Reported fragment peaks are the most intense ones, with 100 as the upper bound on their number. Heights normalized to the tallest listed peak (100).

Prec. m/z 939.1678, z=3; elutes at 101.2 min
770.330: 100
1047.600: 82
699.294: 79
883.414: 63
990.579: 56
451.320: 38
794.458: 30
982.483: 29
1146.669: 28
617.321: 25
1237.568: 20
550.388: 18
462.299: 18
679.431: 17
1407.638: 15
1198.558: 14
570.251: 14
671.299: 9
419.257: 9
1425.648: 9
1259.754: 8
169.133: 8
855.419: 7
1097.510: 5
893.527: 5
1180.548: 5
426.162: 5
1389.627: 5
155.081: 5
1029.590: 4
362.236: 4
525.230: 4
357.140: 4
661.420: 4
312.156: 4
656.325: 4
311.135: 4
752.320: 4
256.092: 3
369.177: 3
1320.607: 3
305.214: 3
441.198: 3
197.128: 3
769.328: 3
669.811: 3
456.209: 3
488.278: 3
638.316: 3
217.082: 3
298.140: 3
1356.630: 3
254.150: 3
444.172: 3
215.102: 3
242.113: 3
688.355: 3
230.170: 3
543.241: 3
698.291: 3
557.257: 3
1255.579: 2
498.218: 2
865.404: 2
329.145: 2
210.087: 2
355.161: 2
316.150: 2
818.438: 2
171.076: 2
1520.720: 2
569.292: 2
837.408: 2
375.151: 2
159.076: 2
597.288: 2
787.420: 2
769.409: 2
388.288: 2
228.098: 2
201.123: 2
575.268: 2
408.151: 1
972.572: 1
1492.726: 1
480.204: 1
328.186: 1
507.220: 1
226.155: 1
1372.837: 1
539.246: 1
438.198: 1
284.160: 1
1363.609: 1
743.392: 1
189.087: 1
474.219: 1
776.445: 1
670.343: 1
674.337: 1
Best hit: (+304.21)-GGC(+47.98)EAIVDTGTSLLVGPVDEVK(+304.21) 90%
Monoisotopic mass: 2814.4818 Da; Mass error: -0.1 ppm; Matched intensity: 81%; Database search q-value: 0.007; Source protein: Cathepsin D (Ctsd, P24268); Organism: Rattus norvegicus; Precursor neutral mass: 2814.482 Da
Assignments: {"int(GP)": 155.08, "int(TG)": 159.08, "int(PV-CO)": 169.13, "int(TS-H2O)": 171.08, "int(TS)": 189.09, "int(PV)": 197.13, "int(SL)": 201.12, "int(VD)": 215.10, "int(DT)": 217.08, "int(VGP)": 254.15, "int(VDT-H2O)": 298.14, "intact tag": 305.21, "int(PVD)": 312.16, "int(VDT)": 316.15, "int(IVD)": 328.19, "b1": 362.24, "int(GPVD)": 369.18, "int(DTGT)": 375.15, "b2": 419.26, "int(PVDE)": 441.20, "y1": 451.32, "y2": 550.39, "b3": 570.25, "y3-H2O": 661.42, "a4": 671.30, "y3": 679.43, "b4": 699.29, "b5-H2O": 752.32, "b5": 770.33, "y4-H2O": 776.45, "y4": 794.46, "a6": 855.42, "b6-H2O": 865.40, "b6": 883.41, "y5": 893.53, "y6-H2O": 972.57, "b7": 982.48, "y6": 990.58, "y7-H2O": 1029.59, "y7": 1047.60, "b8": 1097.51, "y8": 1146.67, "b9-H2O": 1180.55, "b9": 1198.56, "b10-H2O": 1237.57, "b10": 1255.58, "y9": 1259.75, "b11": 1356.63, "y10": 1372.84, "b12-H2O": 1425.65}

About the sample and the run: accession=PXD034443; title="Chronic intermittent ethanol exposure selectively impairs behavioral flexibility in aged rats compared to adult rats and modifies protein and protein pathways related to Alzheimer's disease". The origin of the sample is Rattus norvegicus. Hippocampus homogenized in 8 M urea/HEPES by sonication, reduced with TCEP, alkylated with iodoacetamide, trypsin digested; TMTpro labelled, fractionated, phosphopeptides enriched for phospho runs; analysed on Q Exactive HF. Conditions of this sample: material: hippocampus; time: young adult (8 weeks old at start); tmt mix: ethanol gavage and water gavage rats; fraction: 17. Protease: trypsin. The mass spectrometer used for acquisition was Q Exactive HF.